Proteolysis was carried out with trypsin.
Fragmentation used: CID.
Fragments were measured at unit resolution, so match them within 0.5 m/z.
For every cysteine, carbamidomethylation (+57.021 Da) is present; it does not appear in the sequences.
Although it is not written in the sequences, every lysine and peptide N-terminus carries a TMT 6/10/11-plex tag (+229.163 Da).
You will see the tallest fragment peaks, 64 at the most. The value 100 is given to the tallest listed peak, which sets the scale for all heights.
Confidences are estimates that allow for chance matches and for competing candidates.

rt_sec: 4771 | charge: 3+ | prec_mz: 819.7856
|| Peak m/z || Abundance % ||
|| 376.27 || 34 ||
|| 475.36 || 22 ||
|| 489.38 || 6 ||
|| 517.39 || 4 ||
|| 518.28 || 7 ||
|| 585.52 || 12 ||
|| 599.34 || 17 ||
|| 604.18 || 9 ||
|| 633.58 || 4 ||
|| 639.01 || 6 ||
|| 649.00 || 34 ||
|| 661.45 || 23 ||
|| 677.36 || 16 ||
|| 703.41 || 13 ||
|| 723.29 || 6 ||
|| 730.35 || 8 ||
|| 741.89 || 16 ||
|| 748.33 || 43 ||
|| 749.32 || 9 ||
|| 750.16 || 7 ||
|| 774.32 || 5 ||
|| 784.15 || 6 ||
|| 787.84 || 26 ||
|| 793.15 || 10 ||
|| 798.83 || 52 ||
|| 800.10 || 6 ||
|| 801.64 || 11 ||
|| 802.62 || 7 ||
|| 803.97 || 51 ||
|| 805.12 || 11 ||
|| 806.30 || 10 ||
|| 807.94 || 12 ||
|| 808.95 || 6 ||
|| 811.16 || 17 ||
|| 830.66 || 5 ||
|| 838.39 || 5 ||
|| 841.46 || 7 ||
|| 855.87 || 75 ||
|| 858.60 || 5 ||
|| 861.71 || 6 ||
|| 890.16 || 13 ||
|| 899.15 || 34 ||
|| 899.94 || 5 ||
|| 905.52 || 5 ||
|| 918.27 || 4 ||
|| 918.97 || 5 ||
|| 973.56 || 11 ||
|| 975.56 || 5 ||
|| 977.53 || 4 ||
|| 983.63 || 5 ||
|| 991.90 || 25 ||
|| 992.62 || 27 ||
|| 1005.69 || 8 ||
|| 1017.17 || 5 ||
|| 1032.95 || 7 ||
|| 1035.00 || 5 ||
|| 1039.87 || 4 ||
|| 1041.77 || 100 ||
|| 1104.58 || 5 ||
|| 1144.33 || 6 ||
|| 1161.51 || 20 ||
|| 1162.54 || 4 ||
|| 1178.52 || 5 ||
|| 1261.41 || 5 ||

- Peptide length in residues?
  It has 19 residues.

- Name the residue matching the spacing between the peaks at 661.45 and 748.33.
  It works out to 86.88, which fits serine (S) (residue mass 87.03).

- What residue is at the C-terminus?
  Lysine, written K.

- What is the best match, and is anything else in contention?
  {"VHSPVVEGYVGENISGEVK": "99%"}

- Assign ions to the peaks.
  * 376.27 = y_1
* 475.36 = y_2
* 661.45 = y_4
* 748.33 = y_5
* 975.56 = y_7
* 1104.58 = y_8
* 1161.51 = y_9
* 977.53 = b_7
* 489.38 = b_7^2
* 599.34 = b_9^2
* 649.00 = b_10^2
* 677.36 = b_11^2
* 741.89 = b_12^2
* 798.83 = b_13^2
* 855.87 = b_14^2
* 899.15 = b_15^2
* 991.90 = b_17^2
* 1041.77 = b_18^2
* 730.35 = y_5-18
* 703.41 = y_11-18^2
* 890.16 = b_15-18^2
* 749.32 = y_5+i
* 1162.54 = y_9+i